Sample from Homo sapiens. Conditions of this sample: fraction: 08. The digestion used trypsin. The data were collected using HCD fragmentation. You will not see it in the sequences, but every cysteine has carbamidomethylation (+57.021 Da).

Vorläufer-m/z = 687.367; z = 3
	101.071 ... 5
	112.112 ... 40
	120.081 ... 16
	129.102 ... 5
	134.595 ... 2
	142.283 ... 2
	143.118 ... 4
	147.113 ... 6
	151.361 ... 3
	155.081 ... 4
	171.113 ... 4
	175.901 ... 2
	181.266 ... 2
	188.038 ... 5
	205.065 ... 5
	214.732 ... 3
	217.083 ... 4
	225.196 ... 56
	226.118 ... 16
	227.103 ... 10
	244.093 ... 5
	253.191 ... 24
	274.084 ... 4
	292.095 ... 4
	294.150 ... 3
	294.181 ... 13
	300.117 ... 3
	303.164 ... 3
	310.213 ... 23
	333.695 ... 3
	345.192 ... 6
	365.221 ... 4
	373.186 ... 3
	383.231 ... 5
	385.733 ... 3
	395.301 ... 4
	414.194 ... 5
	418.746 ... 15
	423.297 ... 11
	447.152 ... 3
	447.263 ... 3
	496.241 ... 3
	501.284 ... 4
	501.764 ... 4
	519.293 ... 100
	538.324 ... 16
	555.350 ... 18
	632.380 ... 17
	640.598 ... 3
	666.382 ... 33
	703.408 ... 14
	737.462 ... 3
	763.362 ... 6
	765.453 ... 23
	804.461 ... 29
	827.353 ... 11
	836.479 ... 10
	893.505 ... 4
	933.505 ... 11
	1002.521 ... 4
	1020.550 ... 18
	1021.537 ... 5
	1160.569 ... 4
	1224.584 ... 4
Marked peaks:
y1	147.113
y2	294.181
y3	365.221
y5	519.293
y6	632.380
y7	703.408
y8	804.461
y9	933.505
y10	1020.550
y1-H2O	129.102
y10-H2O	1002.521
y10-H2O++	501.764
PGA internal	226.118
PGAF internal	373.186
TALP internal	383.231
imm Q	101.071
imm F	120.081
Leading candidate: [Acetyl]-IIGLDQVAGMSETALPGAFK
Confidence in the match: high, 90%
Mods: acetylation on the N-terminus; Molecular formula: C92H150N22O29S; Explained intensity: 39%; Bonds covered: 9 of 19; Source protein: Myosin-9 (MYH9, P35579); Location: 618-637; Taxon: Homo sapiens; Observed mass: 2059.079 Da; Order not fixed by the main ion series: I1-M10, P16-G17